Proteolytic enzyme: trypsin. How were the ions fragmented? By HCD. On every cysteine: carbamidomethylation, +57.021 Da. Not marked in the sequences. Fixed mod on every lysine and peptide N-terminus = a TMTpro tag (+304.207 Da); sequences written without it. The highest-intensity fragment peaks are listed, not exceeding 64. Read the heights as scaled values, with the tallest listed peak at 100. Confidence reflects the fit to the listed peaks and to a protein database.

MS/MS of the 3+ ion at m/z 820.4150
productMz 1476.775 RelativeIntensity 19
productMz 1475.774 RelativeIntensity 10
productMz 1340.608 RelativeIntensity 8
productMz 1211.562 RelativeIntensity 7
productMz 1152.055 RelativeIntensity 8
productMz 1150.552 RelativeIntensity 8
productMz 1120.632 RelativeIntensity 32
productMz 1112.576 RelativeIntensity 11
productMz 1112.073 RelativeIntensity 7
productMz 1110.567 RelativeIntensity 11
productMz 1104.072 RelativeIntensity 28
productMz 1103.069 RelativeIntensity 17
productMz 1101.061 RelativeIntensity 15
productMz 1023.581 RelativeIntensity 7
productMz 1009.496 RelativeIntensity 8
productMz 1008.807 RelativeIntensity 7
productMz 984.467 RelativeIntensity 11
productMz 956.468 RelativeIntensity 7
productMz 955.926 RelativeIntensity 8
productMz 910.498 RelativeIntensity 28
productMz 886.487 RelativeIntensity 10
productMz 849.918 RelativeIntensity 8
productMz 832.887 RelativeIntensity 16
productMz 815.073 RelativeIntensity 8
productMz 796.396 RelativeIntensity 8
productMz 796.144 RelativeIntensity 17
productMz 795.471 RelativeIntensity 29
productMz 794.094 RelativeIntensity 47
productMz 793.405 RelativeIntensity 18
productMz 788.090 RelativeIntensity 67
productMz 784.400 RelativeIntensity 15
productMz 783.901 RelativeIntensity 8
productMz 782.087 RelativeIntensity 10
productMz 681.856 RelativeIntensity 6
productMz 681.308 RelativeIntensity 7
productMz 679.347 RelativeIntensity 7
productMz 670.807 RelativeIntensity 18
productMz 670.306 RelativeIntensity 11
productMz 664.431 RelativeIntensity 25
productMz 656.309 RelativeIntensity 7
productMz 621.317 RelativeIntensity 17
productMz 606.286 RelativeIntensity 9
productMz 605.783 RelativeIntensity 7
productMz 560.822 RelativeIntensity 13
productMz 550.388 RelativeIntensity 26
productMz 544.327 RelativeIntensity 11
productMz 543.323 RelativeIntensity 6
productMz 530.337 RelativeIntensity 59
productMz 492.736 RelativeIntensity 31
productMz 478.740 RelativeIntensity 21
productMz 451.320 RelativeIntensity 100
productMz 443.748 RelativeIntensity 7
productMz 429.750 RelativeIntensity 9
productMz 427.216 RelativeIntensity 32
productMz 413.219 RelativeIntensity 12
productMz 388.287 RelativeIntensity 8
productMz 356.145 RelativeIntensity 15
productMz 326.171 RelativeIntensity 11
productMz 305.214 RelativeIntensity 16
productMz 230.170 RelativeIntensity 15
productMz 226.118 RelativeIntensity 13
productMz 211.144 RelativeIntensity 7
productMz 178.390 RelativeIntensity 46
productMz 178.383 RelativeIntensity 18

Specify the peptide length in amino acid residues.
Its length is 15 residues.

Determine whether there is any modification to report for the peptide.
Yes, the peptide is modified: phosphorylation on S2.

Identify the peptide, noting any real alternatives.
1) RS(ph)PQMPEEPLDMNVK (confidence 0.99)

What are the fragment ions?
internal PL at 211.144 | internal PQ at 226.118 | whole tag at 305.214 | internal PLD at 326.171 | internal PEE at 356.145 | b4++ at 427.216 | b5-H3PO4++ at 443.748 | y1 at 451.320 | b5++ at 492.736 | b2-H3PO4 at 530.337 | y2 at 550.388 | y7++ at 560.822 | b7++ at 605.783 | b7++ isotope at 606.286 | b8-H3PO4++ at 621.317 | y3 at 664.431 | b8++ at 670.306 | internal PEEPLD at 681.308 | b11-H3PO4++ at 783.901 | b11-H3PO4++ isotope at 784.400 | y4 at 795.471 | b11++ at 832.887 | b5-H3PO4 at 886.487 | y5 at 910.498 | a5 at 956.468 | b5 at 984.467 | y6 at 1023.581 | b7-H3PO4 at 1112.576 | y7 at 1120.632 | y10 at 1475.774

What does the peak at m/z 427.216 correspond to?
That's b4++ at m/z 427.216, in other words the first 4 residues (RSPQ), charge 2+.

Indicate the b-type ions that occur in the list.
b4, b5, b7, b8 and b11.